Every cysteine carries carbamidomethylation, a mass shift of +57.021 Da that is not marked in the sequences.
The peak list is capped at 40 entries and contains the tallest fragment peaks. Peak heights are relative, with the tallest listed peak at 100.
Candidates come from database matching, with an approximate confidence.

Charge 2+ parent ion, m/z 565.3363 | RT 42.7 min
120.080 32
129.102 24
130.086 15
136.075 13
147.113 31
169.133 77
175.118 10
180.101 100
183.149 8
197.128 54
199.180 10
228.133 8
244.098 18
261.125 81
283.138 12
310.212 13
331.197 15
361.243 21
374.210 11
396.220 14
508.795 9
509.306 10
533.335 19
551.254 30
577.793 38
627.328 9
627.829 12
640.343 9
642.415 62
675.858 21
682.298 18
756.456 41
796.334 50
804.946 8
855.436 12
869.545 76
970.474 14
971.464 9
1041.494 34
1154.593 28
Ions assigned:
y1	147.113
y3	361.243
y6	642.415
y7	756.456
y8	869.545
y9(2+)	508.795
b2	261.125
b3	374.210
y1-18	129.102
y1-17	130.086
b2-64	197.128
b3-64	310.212
precursor-64(2+)	533.335
internal NPA	283.138
internal INPA	396.220
Match: LM[Oxidation]INPAITLK (very strong, 99%)
Formula: C51H92N12O14S | Calculated mass: 1128.6577 Da | Matched intensity: 45% | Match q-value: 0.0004 | Protein match: RNA helicase (let-355, O01598) | Position in protein: 767-776 | Order not fixed by the main ion series: P5-I7, T8-L9

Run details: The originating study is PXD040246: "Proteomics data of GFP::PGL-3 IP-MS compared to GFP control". The biological material was derived from Caenorhabditis elegans. Conditions of this sample: material: embryos; treatment: heat stress (26 °C); extract: GFP-Trap immunoprecipitation. Proteolysis: trypsin. Spectra were acquired by HCD fragmentation; the instrument was Orbitrap Exploris 480.